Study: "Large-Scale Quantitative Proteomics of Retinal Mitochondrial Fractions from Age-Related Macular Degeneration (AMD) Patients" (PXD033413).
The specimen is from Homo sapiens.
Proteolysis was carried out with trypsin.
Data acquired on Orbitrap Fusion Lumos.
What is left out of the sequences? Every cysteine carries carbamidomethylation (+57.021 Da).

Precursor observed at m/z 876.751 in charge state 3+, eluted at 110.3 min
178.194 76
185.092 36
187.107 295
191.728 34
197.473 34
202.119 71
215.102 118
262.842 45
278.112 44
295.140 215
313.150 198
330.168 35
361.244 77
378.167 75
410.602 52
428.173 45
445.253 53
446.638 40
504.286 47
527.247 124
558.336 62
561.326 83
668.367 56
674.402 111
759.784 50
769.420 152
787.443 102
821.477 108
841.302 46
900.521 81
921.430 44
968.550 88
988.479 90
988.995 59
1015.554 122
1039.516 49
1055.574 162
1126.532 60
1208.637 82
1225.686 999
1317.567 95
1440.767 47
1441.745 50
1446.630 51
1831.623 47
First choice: DVYSSTPTHDDVQQSFFLAETLK, 90%
Mods: none; Molecular formula: C117H174N28O41; Calculated monoisotopic mass: 2627.2391 Da; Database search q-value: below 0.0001; Species: Homo sapiens; Order not shown by the fragments: D1-V2, S4-T6, P7-V12, A19-E20, T21-K23
What each peak is: [(187.107, "a2"), (215.102, "b2"), (361.244, "y3"), (378.167, "b3"), (561.326, "y5"), (674.402, "y6"), (821.477, "y7"), (968.550, "y8"), (988.479, "y17++"), (1055.574, "y9"), (1317.567, "b12")]
Looks chimeric with: VDPSQPIDLTQLVNGR/2 at m/z 876.47, with y4 445.253, b5 527.247, y5 558.336, y7 787.443, y8 900.521, y9 1015.554, y11 1225.686